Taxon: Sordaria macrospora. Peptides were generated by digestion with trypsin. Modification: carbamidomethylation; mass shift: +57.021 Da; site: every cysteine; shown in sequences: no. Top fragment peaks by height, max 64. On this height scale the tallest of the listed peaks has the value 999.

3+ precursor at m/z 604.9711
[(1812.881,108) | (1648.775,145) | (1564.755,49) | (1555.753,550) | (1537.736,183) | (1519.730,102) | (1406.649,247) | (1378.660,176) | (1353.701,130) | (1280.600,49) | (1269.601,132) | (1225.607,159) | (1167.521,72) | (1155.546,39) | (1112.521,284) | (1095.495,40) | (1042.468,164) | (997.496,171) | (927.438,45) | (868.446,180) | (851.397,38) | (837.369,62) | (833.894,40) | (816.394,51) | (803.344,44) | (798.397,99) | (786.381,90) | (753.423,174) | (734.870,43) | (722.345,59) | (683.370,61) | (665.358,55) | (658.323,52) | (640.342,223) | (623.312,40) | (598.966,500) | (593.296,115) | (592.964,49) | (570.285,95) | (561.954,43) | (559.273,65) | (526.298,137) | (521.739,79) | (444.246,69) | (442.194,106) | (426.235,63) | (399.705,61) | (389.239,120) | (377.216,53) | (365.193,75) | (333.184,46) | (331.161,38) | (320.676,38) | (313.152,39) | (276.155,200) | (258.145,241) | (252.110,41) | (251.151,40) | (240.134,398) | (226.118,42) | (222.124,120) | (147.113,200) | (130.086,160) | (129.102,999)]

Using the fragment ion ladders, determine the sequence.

The 3+ precursor ion, m/z 604.9711, has neutral mass 1811.891 Da.

From the C-terminus, the y series, with water plus one proton (19.018) as its origin:
y1 147.113: +128.095 = K
y2 276.155: +129.042 = E
y3 389.239: +113.084 = L/I
y4 526.298: +137.059 = H
y5 640.342: +114.044 = N
y6 753.423: +113.081 = L/I
y7 868.446: +115.023 = D
y8 997.496: +129.050 = E
y9 1112.521: +115.025 = D
y10 1225.607: +113.086 = L/I
y11 1353.701: +128.094 = K
y13 1555.753: +202.052 = possibly D + S (order not shown)
Between the last y ion and the whole peptide (MH+): 257.15 = possibly E + K, or R + T (order not shown)

Start at 1.007 (a proton) and follow the b series from the N-terminus:
b2 258.145: +257.138 = possibly E + K, or R + T (order not shown)
b(n) 1537.736: +1279.591 = unidentified residues
Remainder from the last b ion to MH+ minus water: 257.15 = possibly E + K, or R + T (order not shown)

What the steps support is [257.138 Da][202.052 Da]KLDEDLNHLEK; they leave the rest open. L = Leu or Ile.

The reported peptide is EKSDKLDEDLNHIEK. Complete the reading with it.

257.138: EK, 257.138 by calculation
202.052: SD, 202.059 by calculation
Total: 1811.890 Da calculated, 1811.891 Da from the precursor.

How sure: 99%
Peak assignments:
| m/z | ion |
|---|---|
| 129.10 | y1-H2O |
| 130.09 | y1-NH3 |
| 147.11 | y1 |
| 240.13 | b2-H2O |
| 251.15 | int(HI) |
| 252.11 | int(NH) |
| 258.15 | b2 |
| 276.16 | y2 |
| 313.15 | int(KSD-H2O) |
| 320.68 | y5^2 |
| 331.16 | int(KSD) |
| 365.19 | int(LNH) |
| 377.22 | y6^2 |
| 389.24 | y3 |
| 399.71 | b7-H2O^2 |
| 442.19 | b4-H2O |
| 444.25 | int(SDKL) |
| 521.74 | b9-H2O^2 |
| 526.30 | y4 |
| 561.95 | y14^3 |
| 570.29 | b5-H2O |
| 598.97 | precursor-H2O^3 |
| 623.31 | y5-NH3 |
| 640.34 | y5 |
| 683.37 | b6-H2O |
| 734.87 | y12^2 |
| 753.42 | y6 |
| 798.40 | b7-H2O |
| 833.89 | b14^2 |
| 868.45 | y7 |
| 927.44 | b8-H2O |
| 997.50 | y8 |
| 1042.47 | b9-H2O |
| 1095.50 | y9-NH3 |
| 1112.52 | y9 |
| 1155.55 | b10-H2O |
| 1225.61 | y10 |
| 1269.60 | b11-H2O |
| 1353.70 | y11 |
| 1406.65 | b12-H2O |
| 1519.73 | b13-H2O |
| 1537.74 | b13 |
| 1555.75 | y13 |
| 1648.78 | b14-H2O |